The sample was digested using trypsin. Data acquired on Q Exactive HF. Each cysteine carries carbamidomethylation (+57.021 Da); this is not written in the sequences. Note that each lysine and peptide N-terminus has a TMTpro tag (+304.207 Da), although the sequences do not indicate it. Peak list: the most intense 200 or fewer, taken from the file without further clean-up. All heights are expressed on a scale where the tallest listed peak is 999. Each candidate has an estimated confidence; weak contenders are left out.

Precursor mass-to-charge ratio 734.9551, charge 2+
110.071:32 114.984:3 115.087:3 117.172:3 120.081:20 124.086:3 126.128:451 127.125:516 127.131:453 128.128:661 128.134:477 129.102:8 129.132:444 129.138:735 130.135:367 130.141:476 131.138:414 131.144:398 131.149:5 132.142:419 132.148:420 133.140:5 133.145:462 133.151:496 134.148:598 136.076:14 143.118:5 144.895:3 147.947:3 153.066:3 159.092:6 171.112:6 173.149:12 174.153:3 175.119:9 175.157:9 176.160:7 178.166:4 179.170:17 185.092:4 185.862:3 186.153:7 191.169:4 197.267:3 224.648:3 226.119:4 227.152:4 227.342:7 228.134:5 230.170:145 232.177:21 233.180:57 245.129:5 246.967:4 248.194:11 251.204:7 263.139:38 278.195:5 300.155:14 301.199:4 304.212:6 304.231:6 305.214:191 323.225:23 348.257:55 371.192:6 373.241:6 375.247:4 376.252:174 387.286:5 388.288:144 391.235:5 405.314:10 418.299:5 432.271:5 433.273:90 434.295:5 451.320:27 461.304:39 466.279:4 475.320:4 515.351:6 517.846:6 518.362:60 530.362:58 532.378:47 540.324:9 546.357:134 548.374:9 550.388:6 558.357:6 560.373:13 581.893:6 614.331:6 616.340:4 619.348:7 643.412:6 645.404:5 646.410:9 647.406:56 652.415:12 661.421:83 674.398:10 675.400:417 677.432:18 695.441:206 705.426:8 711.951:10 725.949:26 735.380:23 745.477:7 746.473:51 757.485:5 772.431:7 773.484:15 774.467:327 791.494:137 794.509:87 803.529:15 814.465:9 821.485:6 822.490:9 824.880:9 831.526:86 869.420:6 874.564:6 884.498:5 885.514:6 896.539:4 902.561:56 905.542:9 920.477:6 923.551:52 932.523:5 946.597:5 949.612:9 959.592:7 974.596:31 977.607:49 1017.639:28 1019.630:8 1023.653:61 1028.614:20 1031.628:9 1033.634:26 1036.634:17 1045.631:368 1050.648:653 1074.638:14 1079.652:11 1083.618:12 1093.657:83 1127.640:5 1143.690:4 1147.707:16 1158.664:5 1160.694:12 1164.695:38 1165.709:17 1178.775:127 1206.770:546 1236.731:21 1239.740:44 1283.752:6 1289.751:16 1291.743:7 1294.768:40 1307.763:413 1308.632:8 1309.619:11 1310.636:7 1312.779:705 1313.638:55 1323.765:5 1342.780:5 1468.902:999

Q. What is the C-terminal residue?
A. The residue is phenylalanine (F).

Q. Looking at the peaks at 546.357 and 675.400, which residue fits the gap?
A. Peak-to-peak difference 129.043; matches glutamate (E), residue mass 129.043.

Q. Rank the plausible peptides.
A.
1. AGLEVKPF, probability 99%

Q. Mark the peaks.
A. imm(F) = 120.081, reporter = 126.128, reporter = 127.125, reporter = 127.131, reporter = 128.128, reporter = 128.134, reporter = 129.132, reporter = 129.138, reporter = 130.135, reporter = 130.141, reporter = 131.138, reporter = 131.144, reporter = 131.149, reporter = 132.142, reporter = 132.148, reporter = 133.140, reporter = 133.145, reporter = 133.151, reporter = 134.148, y2-H2O = 245.129, y2 = 263.139, internal GLE = 300.155, cleaved tag = 305.214, a1 = 348.257, b1 = 376.252, b2 = 433.273, a3 = 518.362, b3 = 546.357, b7-H2O²⁺ = 643.412, a4 = 647.406, b7²⁺ = 652.415, internal EVK = 661.421, b4 = 675.400, y3-H2O = 677.432, y3 = 695.441, precursor-H2O²⁺ = 725.949, a5 = 746.473, b5 = 774.467, y4 = 794.509, y5-H2O = 905.542, y5 = 923.551, y6 = 1036.634, y7 = 1093.657, a6 = 1178.775, b6 = 1206.770, precursor = 1468.902

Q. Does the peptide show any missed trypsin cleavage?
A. None were missed.

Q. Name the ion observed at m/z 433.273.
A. m/z 433.273: b2, the first 2 residues (AG), charge 1+.

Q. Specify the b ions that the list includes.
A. b1, b2, b3, b4, b5, b6 and b7.

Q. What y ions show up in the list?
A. y2, y3, y4, y5, y6 and y7.